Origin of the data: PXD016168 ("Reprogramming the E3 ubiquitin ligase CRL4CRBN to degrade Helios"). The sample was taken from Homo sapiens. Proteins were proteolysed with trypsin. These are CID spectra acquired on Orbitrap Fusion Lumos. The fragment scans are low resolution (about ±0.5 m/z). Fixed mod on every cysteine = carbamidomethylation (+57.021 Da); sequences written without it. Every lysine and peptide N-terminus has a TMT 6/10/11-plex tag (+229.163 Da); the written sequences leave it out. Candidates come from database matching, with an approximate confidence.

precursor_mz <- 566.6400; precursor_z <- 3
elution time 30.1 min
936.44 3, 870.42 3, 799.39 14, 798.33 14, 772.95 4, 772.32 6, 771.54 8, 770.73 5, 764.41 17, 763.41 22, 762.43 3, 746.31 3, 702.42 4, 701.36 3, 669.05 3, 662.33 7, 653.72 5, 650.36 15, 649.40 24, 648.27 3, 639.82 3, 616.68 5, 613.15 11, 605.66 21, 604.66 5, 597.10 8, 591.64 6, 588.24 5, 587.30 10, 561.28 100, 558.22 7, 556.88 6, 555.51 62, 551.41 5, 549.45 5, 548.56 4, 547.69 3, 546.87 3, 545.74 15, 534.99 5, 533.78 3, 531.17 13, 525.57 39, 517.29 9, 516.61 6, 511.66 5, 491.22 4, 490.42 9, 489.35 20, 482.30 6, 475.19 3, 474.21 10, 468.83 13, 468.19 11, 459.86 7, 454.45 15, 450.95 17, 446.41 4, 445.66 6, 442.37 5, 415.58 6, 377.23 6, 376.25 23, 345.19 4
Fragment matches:
ion	m/z
y1 +K	376.25
y2 +I	489.35
y3 +C	649.40
y4 +N	763.41
y5++ +H	450.95
y8++ +LPN	613.15
b1 +D	345.19
b2 +E	474.21
b3 +L	587.30
b5 +PN	798.33
b6++ +H	468.19
b7++ +N	525.57
b8++ +C	605.66
y1 M+1	377.23
b2 M+1	475.19
y2 M+1	490.42
b3 M+1	588.24
Top hit: DELPNHNCIK (confidence 0.99)
PTMs: only the fixed ones | Chemical formula: C67[13C]8H122N18[15N]2O22S | Share of listed intensity explained: 36% | Cleavages seen: 8 of 9 | Protein match: E3 ubiquitin-protein ligase NRDP1 (RNF41, Q9H4P4) | Organism: Homo sapiens | Observed mass: 1696.898 Da | Stretches of unproven order: P4-N5